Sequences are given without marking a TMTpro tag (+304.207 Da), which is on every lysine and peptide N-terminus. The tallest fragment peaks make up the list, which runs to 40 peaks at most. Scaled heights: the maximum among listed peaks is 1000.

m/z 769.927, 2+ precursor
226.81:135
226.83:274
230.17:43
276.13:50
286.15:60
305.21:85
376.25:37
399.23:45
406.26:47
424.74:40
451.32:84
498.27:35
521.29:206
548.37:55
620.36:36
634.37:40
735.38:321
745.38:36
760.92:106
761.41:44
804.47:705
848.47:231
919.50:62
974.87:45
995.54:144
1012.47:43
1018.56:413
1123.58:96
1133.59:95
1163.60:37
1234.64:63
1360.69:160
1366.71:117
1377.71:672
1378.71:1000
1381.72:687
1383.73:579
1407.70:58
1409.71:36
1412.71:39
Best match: TDVDLFQLQR
Match probability: 0.99
Modified residues: only the fixed ones
Molecular formula: C62[13C]7H112N16[15N]2O21
Bond coverage: 7 of 9
Species: Bdellovibrio bacteriovorus
Fragment annotation:
226.81:135 ?
226.83:274 ?
230.17:43 ?
276.13:50 ?
286.15:60 y2-NH3
305.21:85 intact tag
376.25:37 ?
399.23:45 y3-NH3
406.26:47 b1
424.74:40 ?
451.32:84 ?
498.27:35 ?
521.29:206 b2
548.37:55 ?
620.36:36 b3
634.37:40 ?
735.38:321 b4
745.38:36 ?
760.92:106 precursor-H2O^2+
761.41:44 precursor-NH3^2+
804.47:705 y6
848.47:231 b5
919.50:62 y7
974.87:45 ?
995.54:144 b6
1012.47:43 ?
1018.56:413 y8
1123.58:96 b7
1133.59:95 y9
1163.60:37 ?
1234.64:63 ?
1360.69:160 ?
1366.71:117 ?
1377.71:672 ?
1378.71:1000 ?
1381.72:687 ?
1383.73:579 ?
1407.70:58 ?
1409.71:36 ?
1412.71:39 ?

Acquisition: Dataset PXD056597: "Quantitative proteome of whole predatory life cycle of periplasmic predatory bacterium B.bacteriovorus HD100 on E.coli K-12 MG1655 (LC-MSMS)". Sample species: Bdellovibrio bacteriovorus HD100. Experimental condition: strain: HD100 and K-12 MG1655; material: cell pellet; genotype: wild type; medium: Ca/HEPES buffer. Digestion was done with trypsin. Spectrometer: Orbitrap Fusion Lumos.